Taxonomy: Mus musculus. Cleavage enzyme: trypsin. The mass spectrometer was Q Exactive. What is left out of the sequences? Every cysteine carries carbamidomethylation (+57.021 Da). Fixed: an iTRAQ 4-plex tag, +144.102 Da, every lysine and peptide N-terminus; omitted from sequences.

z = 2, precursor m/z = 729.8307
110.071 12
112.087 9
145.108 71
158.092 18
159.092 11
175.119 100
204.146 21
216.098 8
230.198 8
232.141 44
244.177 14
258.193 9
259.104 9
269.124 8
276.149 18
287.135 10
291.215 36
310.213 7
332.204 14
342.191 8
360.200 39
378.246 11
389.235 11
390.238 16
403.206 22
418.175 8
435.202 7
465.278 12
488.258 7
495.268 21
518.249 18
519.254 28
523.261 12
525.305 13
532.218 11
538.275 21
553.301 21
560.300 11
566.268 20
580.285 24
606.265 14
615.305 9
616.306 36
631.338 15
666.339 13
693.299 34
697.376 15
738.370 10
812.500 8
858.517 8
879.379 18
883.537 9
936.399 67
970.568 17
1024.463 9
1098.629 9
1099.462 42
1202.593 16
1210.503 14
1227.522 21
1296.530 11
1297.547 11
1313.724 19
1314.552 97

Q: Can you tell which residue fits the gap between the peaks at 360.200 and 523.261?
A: The difference is 163.061, which corresponds to tyrosine (Y), residue mass 163.063.

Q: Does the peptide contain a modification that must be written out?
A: None to report.

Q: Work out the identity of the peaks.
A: 175.119 [y1+ +R], 435.202 [y3+ +ME], 606.265 [y5+ +GN], 693.299 [y6+ +S], 879.379 [y7+ +W], 936.399 [y8+ +G], 1099.462 [y9+ +Y], 1227.522 [y10+ +Q], 232.141 [b1+ +S], 360.200 [b2+ +Q], 523.261 [b3+ +Y], 580.285 [b4+ +G], 1024.463 [b8+], 158.092 [y1-NH3+], 287.135 [y2-NH3+], 418.175 [y3-NH3+], 532.218 [y4-NH3+], 1210.503 [y10-NH3+], 342.191 [b2-H2O+], 204.146 [a1+], 332.204 [a2+], 495.268 [a3+], 259.104 [SGN internal], 112.087 [imm. R-NH3], 159.092 [imm. W], 145.108 [whole tag]

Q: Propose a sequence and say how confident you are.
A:
  SQYGWSGNMER, 0.99

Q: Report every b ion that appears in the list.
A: b1, b2, b3, b4 and b8.

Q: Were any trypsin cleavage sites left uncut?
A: It has none.